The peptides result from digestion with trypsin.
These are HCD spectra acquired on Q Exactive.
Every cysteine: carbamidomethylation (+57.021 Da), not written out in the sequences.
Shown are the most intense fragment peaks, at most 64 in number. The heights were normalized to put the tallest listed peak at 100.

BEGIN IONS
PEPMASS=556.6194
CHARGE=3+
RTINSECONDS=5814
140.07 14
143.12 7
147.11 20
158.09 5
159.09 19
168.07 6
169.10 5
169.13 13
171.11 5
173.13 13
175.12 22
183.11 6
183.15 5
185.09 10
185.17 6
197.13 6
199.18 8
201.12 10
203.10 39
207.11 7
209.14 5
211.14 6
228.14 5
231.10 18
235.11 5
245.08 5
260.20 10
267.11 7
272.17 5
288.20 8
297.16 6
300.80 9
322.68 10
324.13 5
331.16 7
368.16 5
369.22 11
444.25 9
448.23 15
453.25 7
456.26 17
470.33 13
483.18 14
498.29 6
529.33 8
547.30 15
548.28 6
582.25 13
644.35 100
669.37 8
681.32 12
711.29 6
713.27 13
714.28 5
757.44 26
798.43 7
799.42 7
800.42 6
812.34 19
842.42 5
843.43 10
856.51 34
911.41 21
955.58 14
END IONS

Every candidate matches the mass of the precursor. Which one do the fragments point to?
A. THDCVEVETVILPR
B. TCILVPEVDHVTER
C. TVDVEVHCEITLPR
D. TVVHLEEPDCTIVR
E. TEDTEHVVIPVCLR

The answer is E. In terms of matched b and y ions, the counts are 2 for A, 1 for B, 3 for C, 3 for D and 13 for E.

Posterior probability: 99%
Fragment assignments:
- y1-NH3, 158.09
- int(PV-CO), 169.13
- y1, 175.12
- int(IP-CO), 183.15
- int(PV), 197.13
- a2, 203.10
- int(IP), 211.14
- b2, 231.10
- int(ED), 245.08
- int(EH), 267.11
- y2, 288.20
- y5++, 322.68
- int(TEH), 368.16
- y3, 448.23
- int(DTEH), 483.18
- y4, 547.30
- y5, 644.35
- b6, 713.27
- y6, 757.44
- b7, 812.34
- y7, 856.51
- b8, 911.41
- y8, 955.58